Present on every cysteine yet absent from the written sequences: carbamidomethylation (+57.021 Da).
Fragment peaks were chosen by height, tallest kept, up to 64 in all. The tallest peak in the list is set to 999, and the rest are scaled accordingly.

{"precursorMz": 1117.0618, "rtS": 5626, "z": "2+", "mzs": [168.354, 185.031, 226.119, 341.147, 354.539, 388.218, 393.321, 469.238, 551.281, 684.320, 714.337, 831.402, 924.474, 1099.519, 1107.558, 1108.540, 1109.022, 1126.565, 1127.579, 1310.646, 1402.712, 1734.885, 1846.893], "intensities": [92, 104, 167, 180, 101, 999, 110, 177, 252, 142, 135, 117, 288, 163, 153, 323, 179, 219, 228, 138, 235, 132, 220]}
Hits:
1. PQDKNTFYITTPIYYPSGK - 99%
Modified residues: none | Theoretical neutral mass: 2232.1103 Da | Intensity explained: 74% | Protein: Methionine--tRNA ligase (metG, A0ABM5M3D2) | Location: 2-20 | Neutral mass: 2232.109 Da | Residues whose order the peaks leave open: P1-Q2, N5-T6, Y8-I9, P12-I13, P16-K19
Peak identities:
226.119 b2
341.147 b3
388.218 y4
469.238 b4
551.281 y5
684.320 b6
714.337 y6
831.402 b7
924.474 y8
1107.558 b9
1108.540 parent-NH3++
1126.565 y10
1127.579 y10 iso1
1402.712 y12

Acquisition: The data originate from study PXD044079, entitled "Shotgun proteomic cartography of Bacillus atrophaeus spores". Sample species: Bacillus atrophaeus ATCC 9372. The sample: strain: ATCC 9372; material: spores; extract: SDS-PAGE single band, trypsin digest. Proteolysis: trypsin. Mass spectrometer: Q Exactive HF.